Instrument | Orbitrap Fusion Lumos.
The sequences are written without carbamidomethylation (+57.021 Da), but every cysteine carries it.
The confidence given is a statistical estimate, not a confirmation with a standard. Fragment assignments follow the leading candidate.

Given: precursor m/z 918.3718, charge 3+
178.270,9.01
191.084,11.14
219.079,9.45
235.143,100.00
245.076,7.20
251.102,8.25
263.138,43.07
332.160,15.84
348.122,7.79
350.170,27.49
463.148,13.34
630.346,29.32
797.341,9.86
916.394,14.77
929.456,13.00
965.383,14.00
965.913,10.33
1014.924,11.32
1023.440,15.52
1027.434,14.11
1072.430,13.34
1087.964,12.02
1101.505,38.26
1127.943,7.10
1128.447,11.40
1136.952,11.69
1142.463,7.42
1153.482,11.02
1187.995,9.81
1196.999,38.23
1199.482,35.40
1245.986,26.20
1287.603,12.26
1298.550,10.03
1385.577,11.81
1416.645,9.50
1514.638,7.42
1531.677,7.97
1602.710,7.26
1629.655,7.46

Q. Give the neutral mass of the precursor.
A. From (m/z − 1.00728) × 3 we get 2752.094 Da.

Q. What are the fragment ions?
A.
630.346 y5
797.341 y6 +S[Phospho]
1027.434 y8 +TE
1142.463 y9 +D
1199.482 y10 +G
1298.550 y11 +V
1385.577 y12 +S
1514.638 y13 +E
1629.655 y14 +D
965.383 y17^2 +NDA
1014.924 y18^2 +V
1072.430 y19^2 +D
1136.952 y20^2 +E
1245.986 y22^2 +SM
263.138 b2 +VY
350.170 b3 +S
929.456 y8-98
1101.505 y10-98
1287.603 y12-98
1416.645 y13-98
1531.677 y14-98
1602.710 y15-98
916.394 y17-98^2
1023.440 y19-98^2
1087.964 y20-98^2
1127.943 y20-18^2
1128.447 y20-17^2
1153.482 y21-98^2
1196.999 y22-98^2
332.160 b3-18
235.143 a2
191.084 internal SM-28
219.079 internal SM
245.076 internal ED
251.102 internal YS
348.122 internal SME
463.148 internal SMED

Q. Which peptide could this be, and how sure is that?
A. VYSMEDVNDADESVGDTES[Phospho]PEKEK
Certainty: firm, 98%

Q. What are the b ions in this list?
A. b2 and b3.

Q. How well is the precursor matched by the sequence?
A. Using the theoretical m/z of 918.3722, one obtains an error of -0.4 ppm.

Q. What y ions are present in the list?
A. y5, y6, y8, y9, y10, y11, y12, y13, y14, y17, y18, y19, y20 and y22.